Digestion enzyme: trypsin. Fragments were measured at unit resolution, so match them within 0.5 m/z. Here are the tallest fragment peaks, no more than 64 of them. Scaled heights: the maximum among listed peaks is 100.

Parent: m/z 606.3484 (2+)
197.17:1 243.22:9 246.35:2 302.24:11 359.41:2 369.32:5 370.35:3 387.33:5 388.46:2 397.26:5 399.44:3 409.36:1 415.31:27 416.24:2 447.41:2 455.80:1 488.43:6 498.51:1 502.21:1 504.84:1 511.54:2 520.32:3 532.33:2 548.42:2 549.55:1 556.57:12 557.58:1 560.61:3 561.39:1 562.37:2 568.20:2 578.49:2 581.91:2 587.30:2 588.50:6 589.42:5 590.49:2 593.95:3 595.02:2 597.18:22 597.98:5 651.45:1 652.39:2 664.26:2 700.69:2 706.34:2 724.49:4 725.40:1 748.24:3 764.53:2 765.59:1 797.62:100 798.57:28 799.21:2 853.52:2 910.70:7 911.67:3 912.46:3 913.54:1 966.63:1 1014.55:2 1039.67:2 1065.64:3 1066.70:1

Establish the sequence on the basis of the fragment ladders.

With a charge of 2+, the precursor at m/z 606.3484 amounts to 1210.682 Da as a neutral molecule.

For the y series, read from the C-terminus and start from water plus a proton (19.018):
y 359.41: +340.39 = a gap of unknown composition
y 488.43: +129.02 = E
y 700.69: +212.26 = a gap that may be D + P, or L/I + V (this step gives no order)
y 797.62: +96.93 = P
y 910.70: +113.08 = L/I
y 1039.67: +128.97 = E
Whole peptide (MH+) minus the last y ion: 172.02 = a gap that may be A + T, or D + G (this step gives no order)

b-ion series, N-terminus onward, starting at 1.007 (a proton):
b 302.24: +301.23 = a gap that may be D + W (this step gives no order)
b 415.31: +113.07 = L/I
b 724.49: +309.18 = a gap of unknown composition
b 853.52: +129.03 = E
b 966.63: +113.11 = L/I
b 1065.64: +99.01 = V
Difference between MH+ less water and the last b ion: 128.04 = K/Q

These steps get as far as (172.02 Da)ELP(212.26 Da)ELV(K/Q), leaving the gaps open. Mass does not tell L from I, so L stands for either.

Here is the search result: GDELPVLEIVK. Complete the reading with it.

- GD: calculated 172.048, observed 172.02
- VL: calculated 212.152, observed 212.26
Peptide mass: 1210.681 Da (calculated).

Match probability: 0.99
Assigned peaks:
ion	m/z
b3	302.24
y3	359.41
a4	387.33
b4-H2O	397.26
y7²⁺	399.44
b4	415.31
b4 iso1	416.24
y4	488.43
y9²⁺	520.32
parent-H2O²⁺	597.18
y6	700.69
b7	724.49
b7 iso1	725.40
y7	797.62
y7 iso1	798.57
b8	853.52
y8	910.70
y8 iso1	911.67
b9	966.63
y9	1039.67
b10	1065.64
b10 iso1	1066.70